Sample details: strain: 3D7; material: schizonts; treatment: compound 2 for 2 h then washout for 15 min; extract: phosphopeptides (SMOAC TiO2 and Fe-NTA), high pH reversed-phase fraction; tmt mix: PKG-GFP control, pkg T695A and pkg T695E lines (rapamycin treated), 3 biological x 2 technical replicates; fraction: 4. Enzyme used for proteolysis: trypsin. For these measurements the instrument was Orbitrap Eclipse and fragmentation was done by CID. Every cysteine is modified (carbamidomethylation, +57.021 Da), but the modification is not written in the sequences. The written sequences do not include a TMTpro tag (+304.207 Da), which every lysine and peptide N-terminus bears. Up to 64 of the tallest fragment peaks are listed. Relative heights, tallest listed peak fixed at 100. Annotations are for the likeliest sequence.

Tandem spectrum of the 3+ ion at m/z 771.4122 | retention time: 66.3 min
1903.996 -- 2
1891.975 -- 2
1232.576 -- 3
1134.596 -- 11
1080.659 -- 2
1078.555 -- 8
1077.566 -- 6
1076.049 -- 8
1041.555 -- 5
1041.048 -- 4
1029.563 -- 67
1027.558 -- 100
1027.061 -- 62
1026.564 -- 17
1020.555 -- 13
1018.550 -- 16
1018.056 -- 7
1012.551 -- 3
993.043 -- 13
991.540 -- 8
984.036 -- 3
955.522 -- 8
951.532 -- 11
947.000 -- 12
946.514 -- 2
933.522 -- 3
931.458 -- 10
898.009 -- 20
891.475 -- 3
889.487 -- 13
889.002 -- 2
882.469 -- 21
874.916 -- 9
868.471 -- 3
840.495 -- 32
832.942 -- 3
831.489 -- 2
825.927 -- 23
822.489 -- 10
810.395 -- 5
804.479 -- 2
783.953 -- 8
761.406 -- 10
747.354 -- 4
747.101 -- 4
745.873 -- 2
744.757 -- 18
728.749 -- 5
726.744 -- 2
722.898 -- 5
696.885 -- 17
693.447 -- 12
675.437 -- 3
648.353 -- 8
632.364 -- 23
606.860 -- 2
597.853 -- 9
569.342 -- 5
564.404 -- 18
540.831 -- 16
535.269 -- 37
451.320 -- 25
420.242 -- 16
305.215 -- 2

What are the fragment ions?
535.269 = b2; 840.495 = y10-98^2; 451.320 = y1; 632.364 = b7-98^2; 825.927 = b10-98^2; 882.469 = b11-98^2; 898.009 = y11-98^2; 564.404 = y2; 696.885 = b8-98^2; 420.242 = b1; 540.831 = b4^2; 889.487 = y10^2; 1020.555 = y6-98; 693.447 = y3; 947.000 = y11^2; 951.532 = y5; 1134.596 = y8-98; 822.489 = y4; 931.458 = b11^2; 761.406 = b9-98^2; 597.853 = b6^2; 874.916 = b10^2; 783.953 = y9-98^2; 648.353 = b3; 1077.566 = y7-98; 810.395 = b9^2; 569.342 = b5^2; 933.522 = y5-18; 1232.576 = y8; 675.437 = y3-18; 832.942 = y9^2; 804.479 = y4-18; 745.873 = b8^2; 1080.659 = b4; 305.215 = cleaved tag

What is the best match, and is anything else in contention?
{"DDIKGGS(+79.97)EEEIK": 0.99}

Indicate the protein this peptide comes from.
Acyl-CoA synthetase (PF3D7_1200700, Q8I638), residues 813 to 824.